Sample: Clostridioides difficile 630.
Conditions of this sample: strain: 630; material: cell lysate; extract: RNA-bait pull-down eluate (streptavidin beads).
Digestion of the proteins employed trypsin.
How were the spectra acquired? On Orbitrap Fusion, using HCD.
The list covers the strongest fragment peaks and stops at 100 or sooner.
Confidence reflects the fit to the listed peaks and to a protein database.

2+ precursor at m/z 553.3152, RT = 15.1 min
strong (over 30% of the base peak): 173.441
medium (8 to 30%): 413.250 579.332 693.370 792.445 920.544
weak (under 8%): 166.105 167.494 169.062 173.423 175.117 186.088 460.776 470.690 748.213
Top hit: GQKVNPHGLR
Confidence: 0.99
Also possible: -
Calculated mass: 1104.6152 Da
Error: +0.6 ppm
Matched intensity: 45%
Bond coverage: 5 of 9
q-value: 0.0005
From protein: Small ribosomal subunit protein uS3 (rpsC, Q18CG5)
Location: 2-11
Organism: Clostridioides difficile
Precursor neutral mass: 1104.616 Da
Explained peaks:
175.117	y1 +R
579.332	y5
693.370	y6 +N
792.445	y7 +V
920.544	y8 +K
460.776	y8²⁺
186.088	b2 +GQ
413.250	b4 +KV
169.062	b2-NH3